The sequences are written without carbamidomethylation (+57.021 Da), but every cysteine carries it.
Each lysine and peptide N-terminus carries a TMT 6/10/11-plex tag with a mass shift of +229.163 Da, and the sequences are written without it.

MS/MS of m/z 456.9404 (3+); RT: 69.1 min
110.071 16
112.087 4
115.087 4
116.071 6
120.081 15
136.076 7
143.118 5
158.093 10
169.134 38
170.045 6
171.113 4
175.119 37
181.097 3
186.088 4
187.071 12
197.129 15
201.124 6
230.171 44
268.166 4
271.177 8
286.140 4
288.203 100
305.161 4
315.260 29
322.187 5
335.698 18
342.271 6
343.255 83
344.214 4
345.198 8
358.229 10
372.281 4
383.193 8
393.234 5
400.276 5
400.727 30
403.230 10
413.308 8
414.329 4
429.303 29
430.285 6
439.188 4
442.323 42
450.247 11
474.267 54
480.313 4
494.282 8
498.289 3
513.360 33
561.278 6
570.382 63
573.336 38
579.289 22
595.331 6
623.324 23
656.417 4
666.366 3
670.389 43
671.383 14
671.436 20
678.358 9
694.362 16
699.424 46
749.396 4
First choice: IVAGEPVADLR (confidence 0.99)
Chemical formula: C58[13C]4H106N15[15N]O18; Calculated mass: 1367.7976 Da; Error: +1.3 ppm; Intensity explained: 72%; Cleavages seen: 10 of 10; Protein: 3-phosphoshikimate 1-carboxyvinyltransferase (aroA, Q31RQ5); Taxon: Synechococcus elongatus; Neutral mass: 1367.799 Da
Fragment annotation:
y2: 288.203
b1: 343.255
b4: 570.382
y4: 474.267
b5: 699.424
whole tag: 230.171
y6: 670.389
b2: 442.323
y5: 573.336
internal PV-CO: 169.134
y1: 175.119
b3: 513.360
a1: 315.260
a5: 671.436
y6++: 335.698
internal PV: 197.129
y6 isotope: 671.383
internal GE: 187.071
y1-NH3: 158.093
y3: 403.230
y2-NH3: 271.177
internal GEPV: 383.193
internal VA-CO: 143.118
internal VAD: 286.140
a2: 414.329
internal VA: 171.113
immonium R-NH3: 112.087
internal PVA: 268.166

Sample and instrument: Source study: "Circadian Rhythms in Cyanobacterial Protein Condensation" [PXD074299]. Sample from Synechococcus elongatus PCC 7942 = FACHB-805. Sample details: strain: PCC 7942; time: dawn; extract: soluble supernatant fraction. Peptides were produced with trypsin as the protease. Instrument: Orbitrap Fusion Lumos, HCD.